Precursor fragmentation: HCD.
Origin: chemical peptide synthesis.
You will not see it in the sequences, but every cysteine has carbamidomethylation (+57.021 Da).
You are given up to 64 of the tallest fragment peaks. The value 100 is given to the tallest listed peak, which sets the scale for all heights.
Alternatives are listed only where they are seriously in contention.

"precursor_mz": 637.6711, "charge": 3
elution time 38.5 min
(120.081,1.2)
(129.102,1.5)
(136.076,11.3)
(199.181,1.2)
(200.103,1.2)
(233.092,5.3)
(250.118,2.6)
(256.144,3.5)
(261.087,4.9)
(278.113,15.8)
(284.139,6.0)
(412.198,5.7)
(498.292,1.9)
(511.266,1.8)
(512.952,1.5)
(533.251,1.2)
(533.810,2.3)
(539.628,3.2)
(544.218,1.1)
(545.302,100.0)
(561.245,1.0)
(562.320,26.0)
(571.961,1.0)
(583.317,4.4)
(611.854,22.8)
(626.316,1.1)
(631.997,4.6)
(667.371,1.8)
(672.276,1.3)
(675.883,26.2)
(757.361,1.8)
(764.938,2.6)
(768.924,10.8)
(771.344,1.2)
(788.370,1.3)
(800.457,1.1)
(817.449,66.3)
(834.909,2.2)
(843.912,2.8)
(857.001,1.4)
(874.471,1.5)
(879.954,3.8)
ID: YNPWQVGASLAPARAGPR 0.90
Molecular formula: C86H131N27O23 | Precursor error: +0.2 ppm | Observed mass: 1909.991 Da
Interpreted peaks:
(120.081,1.2) "unknown"
(129.102,1.5) "unknown"
(136.076,11.3) "imm. Y"
(199.181,1.2) "unknown"
(200.103,1.2) "unknown"
(233.092,5.3) "unknown"
(250.118,2.6) "a2"
(256.144,3.5) "PW-CO internal"
(261.087,4.9) "b2-NH3"
(278.113,15.8) "b2"
(284.139,6.0) "PW internal"
(412.198,5.7) "PWQ internal"
(498.292,1.9) "y10²⁺"
(511.266,1.8) "PWQV internal"
(512.952,1.5) "y15³⁺"
(533.251,1.2) "a4"
(533.810,2.3) "y11²⁺"
(539.628,3.2) "unknown"
(544.218,1.1) "b4-NH3"
(545.302,100.0) "y16³⁺"
(561.245,1.0) "b4"
(562.320,26.0) "y12²⁺"
(571.961,1.0) "unknown"
(583.317,4.4) "y17³⁺"
(611.854,22.8) "y13²⁺"
(626.316,1.1) "unknown"
(631.997,4.6) "parent-NH3³⁺"
(667.371,1.8) "y14-NH3²⁺"
(672.276,1.3) "b5-NH3"
(675.883,26.2) "y14²⁺"
(757.361,1.8) "unknown"
(764.938,2.6) "unknown"
(768.924,10.8) "y15²⁺"
(771.344,1.2) "b6-NH3"
(788.370,1.3) "b6"
(800.457,1.1) "unknown"
(817.449,66.3) "y16²⁺"
(834.909,2.2) "unknown"
(843.912,2.8) "unknown"
(857.001,1.4) "unknown"
(874.471,1.5) "y17²⁺"
(879.954,3.8) "unknown"